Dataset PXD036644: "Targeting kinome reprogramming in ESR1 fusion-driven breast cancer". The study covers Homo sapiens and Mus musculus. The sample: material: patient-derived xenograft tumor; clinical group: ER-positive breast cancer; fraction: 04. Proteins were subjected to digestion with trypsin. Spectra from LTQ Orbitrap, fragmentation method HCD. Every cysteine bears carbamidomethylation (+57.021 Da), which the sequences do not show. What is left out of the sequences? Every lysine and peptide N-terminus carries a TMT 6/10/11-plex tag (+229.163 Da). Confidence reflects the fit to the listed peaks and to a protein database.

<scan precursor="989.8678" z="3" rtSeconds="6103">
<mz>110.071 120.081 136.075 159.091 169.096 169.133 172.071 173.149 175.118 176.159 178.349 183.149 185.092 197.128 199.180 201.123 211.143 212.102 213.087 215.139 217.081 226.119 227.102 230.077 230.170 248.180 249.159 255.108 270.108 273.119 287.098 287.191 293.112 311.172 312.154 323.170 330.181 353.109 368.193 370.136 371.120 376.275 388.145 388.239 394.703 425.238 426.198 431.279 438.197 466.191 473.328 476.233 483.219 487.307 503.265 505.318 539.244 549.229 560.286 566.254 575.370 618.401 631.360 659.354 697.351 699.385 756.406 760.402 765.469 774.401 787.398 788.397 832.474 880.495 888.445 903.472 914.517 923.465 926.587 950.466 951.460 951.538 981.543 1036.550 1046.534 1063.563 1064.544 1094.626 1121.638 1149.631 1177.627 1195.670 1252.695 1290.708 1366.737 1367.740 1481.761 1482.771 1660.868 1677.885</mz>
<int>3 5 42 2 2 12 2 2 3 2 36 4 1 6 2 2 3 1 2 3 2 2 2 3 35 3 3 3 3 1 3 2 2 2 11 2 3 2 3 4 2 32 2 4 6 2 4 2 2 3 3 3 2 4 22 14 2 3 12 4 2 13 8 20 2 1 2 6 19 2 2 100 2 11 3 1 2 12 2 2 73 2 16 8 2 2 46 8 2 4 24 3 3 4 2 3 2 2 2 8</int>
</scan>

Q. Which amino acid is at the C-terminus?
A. Lysine (K).

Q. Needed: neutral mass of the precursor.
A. 2966.582 Da, which is the difference m/z − 1.00728 multiplied by 3.

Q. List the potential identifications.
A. GTDGVEYLLIPVDNGTLTDFLEK
Posterior probability: 99%

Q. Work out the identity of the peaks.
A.
F immonium: 120.08
Y immonium: 136.08
int PV-28: 169.13
int NG: 172.07
int IP-28: 183.15
int PV: 197.13
int IP: 211.14
int TL: 215.14
int TD: 217.08
int DN: 230.08
tag ion: 230.17
int NGT-18: 255.11
int NGT: 273.12
int DNG: 287.10
b1: 287.19
int EY: 293.11
int PVD: 312.15
y1: 376.28
int DNGT: 388.15
b2: 388.24
int IPVD: 425.24
int PVDN: 426.20
int PVDNG: 483.22
y2-18: 487.31
b3: 503.27
y2: 505.32
b4: 560.29
y3: 618.40
a5: 631.36
b5: 659.35
a6: 760.40
y4: 765.47
b6: 788.40
y5: 880.50
a7: 923.47
b7: 951.46
y6: 981.54
a8: 1036.55
b8-18: 1046.53
b8: 1064.54
y7: 1094.63
a9: 1149.63
b9: 1177.63
y8: 1195.67
y9: 1252.70
b10: 1290.71
y10: 1366.74
y10 M+1: 1367.74
y11: 1481.76
y11 M+1: 1482.77
y13-17: 1660.87
y13: 1677.89

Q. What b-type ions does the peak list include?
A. b1, b2, b3, b4, b5, b6, b7, b8, b9 and b10.

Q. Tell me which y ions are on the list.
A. y1, y2, y3, y4, y5, y6, y7, y8, y9, y10, y11 and y13.